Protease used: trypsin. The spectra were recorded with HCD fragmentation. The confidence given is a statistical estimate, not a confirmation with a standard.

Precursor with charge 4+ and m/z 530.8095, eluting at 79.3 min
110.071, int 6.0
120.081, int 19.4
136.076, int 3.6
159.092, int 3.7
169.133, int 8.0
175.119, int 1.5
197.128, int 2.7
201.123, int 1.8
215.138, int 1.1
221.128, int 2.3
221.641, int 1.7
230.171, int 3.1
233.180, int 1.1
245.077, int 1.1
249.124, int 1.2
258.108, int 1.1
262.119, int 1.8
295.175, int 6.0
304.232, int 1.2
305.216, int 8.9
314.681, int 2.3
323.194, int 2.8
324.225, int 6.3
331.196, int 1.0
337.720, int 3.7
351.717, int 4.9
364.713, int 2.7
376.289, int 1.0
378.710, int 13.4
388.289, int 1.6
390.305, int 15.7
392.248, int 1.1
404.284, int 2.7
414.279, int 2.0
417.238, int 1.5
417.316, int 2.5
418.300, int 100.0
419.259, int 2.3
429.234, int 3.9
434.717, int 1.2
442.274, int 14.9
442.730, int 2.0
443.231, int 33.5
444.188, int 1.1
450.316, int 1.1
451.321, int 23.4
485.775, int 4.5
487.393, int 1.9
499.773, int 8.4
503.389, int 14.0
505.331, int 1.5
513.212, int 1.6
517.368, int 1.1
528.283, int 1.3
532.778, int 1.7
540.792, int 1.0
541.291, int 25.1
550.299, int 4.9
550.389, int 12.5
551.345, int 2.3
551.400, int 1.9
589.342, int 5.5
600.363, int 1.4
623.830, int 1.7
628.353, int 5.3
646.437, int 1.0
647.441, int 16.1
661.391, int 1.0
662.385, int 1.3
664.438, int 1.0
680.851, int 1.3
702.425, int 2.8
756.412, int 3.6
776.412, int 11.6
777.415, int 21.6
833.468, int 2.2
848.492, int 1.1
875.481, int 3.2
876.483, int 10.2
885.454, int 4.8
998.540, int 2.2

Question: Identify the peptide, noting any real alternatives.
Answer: (+304.21)-HWQEITFNLPVK(+304.21)
Match confidence: 0.99

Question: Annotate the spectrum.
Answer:
* 110.07 = H immonium
* 120.08 = F immonium
* 159.09 = W immonium
* 169.13 = internal PV-28
* 197.13 = internal PV
* 215.14 = internal IT
* 221.13 = internal TF-28
* 221.64 = b1^2+
* 249.12 = internal TF
* 258.11 = internal QE
* 262.12 = internal FN
* 305.22 = tag ion
* 314.68 = b2^2+
* 324.23 = y3^2+
* 378.71 = b3^2+
* 414.28 = a1
* 434.72 = b4-17^2+
* 442.27 = b1
* 443.23 = b4^2+
* 444.19 = internal WQE
* 451.32 = y1
* 499.77 = b5^2+
* 541.29 = b6-18^2+
* 550.30 = b6^2+
* 550.39 = y2
* 600.36 = a2
* 623.83 = b7^2+
* 628.35 = b2
* 647.44 = y3
* 680.85 = b8^2+
* 756.41 = b3
* 777.42 = b10-17^2+
* 885.45 = b4
* 998.54 = b5